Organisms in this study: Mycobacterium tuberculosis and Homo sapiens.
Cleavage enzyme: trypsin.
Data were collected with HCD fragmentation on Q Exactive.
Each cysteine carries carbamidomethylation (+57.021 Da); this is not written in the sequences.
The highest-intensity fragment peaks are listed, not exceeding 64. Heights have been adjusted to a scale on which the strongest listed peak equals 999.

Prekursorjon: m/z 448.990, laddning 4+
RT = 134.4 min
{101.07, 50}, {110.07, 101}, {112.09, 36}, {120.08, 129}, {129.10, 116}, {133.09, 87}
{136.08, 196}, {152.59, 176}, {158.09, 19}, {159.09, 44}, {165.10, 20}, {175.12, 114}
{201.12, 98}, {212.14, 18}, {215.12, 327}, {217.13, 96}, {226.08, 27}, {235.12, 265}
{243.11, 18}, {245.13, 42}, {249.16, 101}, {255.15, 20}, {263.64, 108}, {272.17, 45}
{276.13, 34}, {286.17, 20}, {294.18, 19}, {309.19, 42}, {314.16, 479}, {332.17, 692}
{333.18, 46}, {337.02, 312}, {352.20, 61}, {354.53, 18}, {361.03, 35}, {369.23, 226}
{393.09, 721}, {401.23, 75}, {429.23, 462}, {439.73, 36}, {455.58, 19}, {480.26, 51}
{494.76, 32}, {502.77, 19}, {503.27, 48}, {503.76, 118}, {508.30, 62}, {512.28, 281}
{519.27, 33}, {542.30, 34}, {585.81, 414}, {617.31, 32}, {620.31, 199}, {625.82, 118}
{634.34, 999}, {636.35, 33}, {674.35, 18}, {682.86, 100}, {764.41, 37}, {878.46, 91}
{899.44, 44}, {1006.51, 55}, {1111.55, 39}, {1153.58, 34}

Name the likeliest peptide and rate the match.
HPPPPPFQNQQRPPR
Probability: 99%

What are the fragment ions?
101.07 immonium Q, 110.07 immonium H, 112.09 immonium R-NH3, 120.08 immonium F, 158.09 y1-NH3+, 175.12 y1+, 215.12 b4++, 217.13 internal PF-CO, 235.12 b2+, 243.11 internal QN, 245.13 internal PF, 255.15 y2-NH3+, 263.64 b5++, 272.17 y2+, 276.13 internal FQ, 314.16 b3-H2O+, 332.17 b3+, 352.20 y3-NH3+, 369.23 y3+, 401.23 a4+, 429.23 b4+, 439.73 y7-NH3++, 455.58 y11+++, 503.76 y8-NH3++, 508.30 y4-NH3+, 512.28 y8++, 585.81 y9++, 625.82 y10-NH3++, 634.34 y10++, 636.35 y5-NH3+, 674.35 y11-NH3++, 682.86 y11++, 764.41 y6-NH3+, 878.46 y7-NH3+, 1006.51 y8-NH3+, 1153.58 y9-NH3+

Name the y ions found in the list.
y1, y2, y3, y8, y9, y10 and y11.

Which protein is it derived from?
Proline-rich protein 4 (PRR4, Q16378, Homo sapiens), residues 82 to 96.

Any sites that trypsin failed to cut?
Missed sites: 0.